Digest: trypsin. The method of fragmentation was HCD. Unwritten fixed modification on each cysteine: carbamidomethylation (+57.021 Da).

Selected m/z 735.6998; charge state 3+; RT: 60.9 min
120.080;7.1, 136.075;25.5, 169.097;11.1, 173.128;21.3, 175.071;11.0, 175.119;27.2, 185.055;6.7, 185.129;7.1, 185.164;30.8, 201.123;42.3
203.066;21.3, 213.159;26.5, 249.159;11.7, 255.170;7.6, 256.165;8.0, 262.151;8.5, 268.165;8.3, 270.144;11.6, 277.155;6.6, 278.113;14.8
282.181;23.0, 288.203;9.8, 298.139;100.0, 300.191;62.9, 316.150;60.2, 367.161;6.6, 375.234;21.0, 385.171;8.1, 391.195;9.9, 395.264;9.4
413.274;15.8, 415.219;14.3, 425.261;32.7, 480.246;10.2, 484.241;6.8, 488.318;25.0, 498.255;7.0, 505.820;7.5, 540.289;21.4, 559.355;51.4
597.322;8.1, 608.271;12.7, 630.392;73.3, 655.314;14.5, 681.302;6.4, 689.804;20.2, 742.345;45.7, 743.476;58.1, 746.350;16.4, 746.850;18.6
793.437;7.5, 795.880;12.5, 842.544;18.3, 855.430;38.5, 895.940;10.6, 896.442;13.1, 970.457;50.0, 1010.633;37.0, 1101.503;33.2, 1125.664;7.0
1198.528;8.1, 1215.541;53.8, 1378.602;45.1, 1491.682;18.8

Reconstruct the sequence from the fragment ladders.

The neutral mass of the precursor (m/z 735.6998, 3+) is 2204.078 Da.

Starting from water plus a proton (19.018), the y series reads from the C-terminus:
y1 175.119: +156.101 = R
y2 288.203: +113.084 = L/I
y3 425.261: +137.058 = H
y4 540.289: +115.028 = D
y5 655.314: +115.025 = D
y6 742.345: +87.031 = S
y7 855.430: +113.085 = L/I
y8 970.457: +115.027 = D
y9 1101.503: +131.046 = M
y10 1215.541: +114.038 = N
y11 1378.602: +163.061 = Y
y12 1491.682: +113.080 = L/I
Last y ion to whole peptide (MH+): 713.40 = a stretch that the mass alone does not identify

b ladder, read from the N-terminal end, beginning with a proton (1.007):
b2 203.066: +202.059 = a gap that fits A + M, or D + S (order open)
b3 316.150: +113.084 = L/I
b4 415.219: +99.069 = V

The complement of y 1491.682 lies 299.19 from b 415.219: a stretch that the mass alone does not identify

Together the steps give <202.059>LV<299.19>LYNMDLSDDHLR, with each open stretch written as its mass. Any L could be I.

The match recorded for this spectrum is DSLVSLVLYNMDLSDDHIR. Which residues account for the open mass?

- DS: calculated 202.059, observed 202.059
- SLV: calculated 299.185, observed 299.19
Peptide mass: 2204.078 Da (calculated).

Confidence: very strong
Labelled peaks:
298.139  b3-H2O
300.191  internal-SLV
316.150  b3
1215.541  y10
970.457  y8
742.345  y6
1378.602  y11
201.123  internal-SL
855.430  y7
1101.503  y9
425.261  y3
185.164  internal-LV-CO
175.119  y1
213.159  internal-LV
136.075  imm. Y
282.181  internal-SLV-H2O
540.289  y4
173.128  internal-SL-CO
203.066  b2
689.804  y11++
1491.682  y12
746.850  y12++ 13C
746.350  y12++
413.274  internal-LVSL
278.113  internal-YN
655.314  y5
415.219  b4
896.442  y15++ 13C
608.271  y10++
795.880  y13++
249.159  internal-LY-CO
175.071  a2
895.940  y15++
391.195  internal-LYN
288.203  y2
597.322  b6-H2O
484.241  b5-H2O
185.055  b2-H2O
277.155  internal-LY